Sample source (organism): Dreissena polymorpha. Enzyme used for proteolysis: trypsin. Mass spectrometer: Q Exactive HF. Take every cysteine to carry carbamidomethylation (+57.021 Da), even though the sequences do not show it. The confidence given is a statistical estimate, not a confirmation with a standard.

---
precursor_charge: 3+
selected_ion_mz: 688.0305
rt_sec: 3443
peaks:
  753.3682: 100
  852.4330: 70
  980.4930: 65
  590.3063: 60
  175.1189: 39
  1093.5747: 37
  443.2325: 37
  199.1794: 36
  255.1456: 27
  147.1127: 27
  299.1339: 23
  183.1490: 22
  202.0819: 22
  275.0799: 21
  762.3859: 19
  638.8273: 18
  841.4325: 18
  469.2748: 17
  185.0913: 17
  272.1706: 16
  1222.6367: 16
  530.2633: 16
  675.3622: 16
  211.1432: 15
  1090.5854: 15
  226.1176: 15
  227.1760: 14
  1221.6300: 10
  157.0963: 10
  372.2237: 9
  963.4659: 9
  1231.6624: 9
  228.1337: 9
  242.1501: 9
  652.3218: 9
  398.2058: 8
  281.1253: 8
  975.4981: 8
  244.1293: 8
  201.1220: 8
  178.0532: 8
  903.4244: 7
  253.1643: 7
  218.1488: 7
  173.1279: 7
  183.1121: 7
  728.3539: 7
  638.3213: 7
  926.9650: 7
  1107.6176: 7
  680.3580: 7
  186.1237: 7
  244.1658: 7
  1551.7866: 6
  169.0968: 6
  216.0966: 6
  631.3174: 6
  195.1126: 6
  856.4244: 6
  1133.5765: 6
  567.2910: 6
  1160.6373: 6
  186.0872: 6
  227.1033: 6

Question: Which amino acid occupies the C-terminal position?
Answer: Residue: arginine (R).

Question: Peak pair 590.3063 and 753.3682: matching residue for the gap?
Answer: The step is 163.0619; tyrosine (Y) has residue mass 163.0633 and matches it.

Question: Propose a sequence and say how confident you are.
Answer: LPSNVSDKQIQVYFGNPR
Estimated confidence: 99%
Close rivals: none in contention

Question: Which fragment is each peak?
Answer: int PS-CO = 157.0963, y1 = 175.1189, a2 = 183.1490, int PS = 185.0913, int SN = 202.0819, b2 = 211.1432, int QV = 228.1337, int QI = 242.1501, int DK = 244.1293, y2-NH3 = 255.1456, y2 = 272.1706, int PSN-H2O = 281.1253, int PSN = 299.1339, y4 = 443.2325, int QIQV = 469.2748, y5 = 590.3063, y11(2+) = 675.3622, y6 = 753.3682, b8 = 841.4325, y7 = 852.4330, y8-NH3 = 963.4659, y8 = 980.4930, y9 = 1093.5747, y10 = 1221.6300, y13 = 1551.7866

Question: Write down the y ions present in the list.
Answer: y1, y2, y4, y5, y6, y7, y8, y9, y10, y11 and y13.

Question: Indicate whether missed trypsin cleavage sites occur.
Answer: Missed cleavage count: 1; located after K8.

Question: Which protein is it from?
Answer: Macro domain-containing protein (DPMN_091325, A0A9D4R0L9), residues 9 to 26.